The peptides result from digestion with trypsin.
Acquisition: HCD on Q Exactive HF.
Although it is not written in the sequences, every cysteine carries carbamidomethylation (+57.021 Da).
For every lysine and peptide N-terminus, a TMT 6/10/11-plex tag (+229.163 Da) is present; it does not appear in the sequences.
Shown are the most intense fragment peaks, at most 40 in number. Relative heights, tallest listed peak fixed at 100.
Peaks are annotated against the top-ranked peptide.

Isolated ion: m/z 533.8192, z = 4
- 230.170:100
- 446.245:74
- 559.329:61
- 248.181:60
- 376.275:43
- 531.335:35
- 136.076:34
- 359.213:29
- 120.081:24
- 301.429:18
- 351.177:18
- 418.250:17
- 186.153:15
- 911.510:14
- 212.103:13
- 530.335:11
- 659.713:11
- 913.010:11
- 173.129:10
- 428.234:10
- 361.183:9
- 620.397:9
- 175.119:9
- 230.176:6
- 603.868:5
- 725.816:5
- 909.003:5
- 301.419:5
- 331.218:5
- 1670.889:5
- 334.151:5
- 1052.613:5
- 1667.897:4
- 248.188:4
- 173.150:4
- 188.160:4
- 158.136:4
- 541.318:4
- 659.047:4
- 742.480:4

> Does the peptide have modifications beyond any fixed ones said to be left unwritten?
The answer is no.

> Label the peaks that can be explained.
y1 at 376.275; y4(2+) at 530.335; y5(2+) at 603.868; b1 at 359.213; b2 at 446.245; b3 at 559.329; b2-18 at 428.234; b3-18 at 541.318; a1 at 331.218; a2 at 418.250; a3 at 531.335; int. PN at 212.103; imm F at 120.081; imm Y at 136.076; tag ion at 230.170

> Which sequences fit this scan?
ESIPNRFYYKK [high]

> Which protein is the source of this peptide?
Glycerophosphocholine cholinephosphodiesterase ENPP6 (Enpp6, Q8BGN3), residues 302 to 312.

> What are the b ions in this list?
b1, b2 and b3.